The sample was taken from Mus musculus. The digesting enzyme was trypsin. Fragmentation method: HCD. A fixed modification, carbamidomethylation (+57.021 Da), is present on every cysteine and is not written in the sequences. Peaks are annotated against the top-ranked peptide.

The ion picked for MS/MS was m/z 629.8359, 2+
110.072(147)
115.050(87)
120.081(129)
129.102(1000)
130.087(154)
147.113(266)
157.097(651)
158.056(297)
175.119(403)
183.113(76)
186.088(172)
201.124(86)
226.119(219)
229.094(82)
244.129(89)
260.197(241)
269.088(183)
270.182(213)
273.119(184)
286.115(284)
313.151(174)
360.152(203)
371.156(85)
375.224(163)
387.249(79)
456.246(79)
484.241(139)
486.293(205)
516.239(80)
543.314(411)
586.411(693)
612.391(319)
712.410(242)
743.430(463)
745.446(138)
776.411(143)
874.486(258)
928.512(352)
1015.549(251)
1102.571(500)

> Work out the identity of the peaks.
- y1, 147.113
- y2, 260.197
- y4, 486.293
- y5, 543.314
- y7, 743.430
- y9, 928.512
- y10, 1015.549
- y11, 1102.571
- b1, 157.097
- b2, 244.129
- b5, 516.239
- y1-17, 130.087
- y9-17(2+), 456.246
- b2-18, 226.119
- b3-18, 313.151
- a1, 129.102
- internal-IS-18, 183.113
- internal-GQ, 186.088
- internal-IS, 201.124
- internal-SGQ, 273.119
- internal-SSGQ, 360.152
- internal-SGPE, 371.156

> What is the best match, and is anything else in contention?
  (+43.01)-LSSGQISGPEIK (confidence 90%)

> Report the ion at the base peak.
Ion: a1. m/z: 129.102. Corresponds to the first residue (L), charge 1+, minus CO.

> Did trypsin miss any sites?
None present.

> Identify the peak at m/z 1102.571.
m/z 1102.571 is assigned as y11, that is, the last 11 residues (SSGQISGPEIK), charge 1+.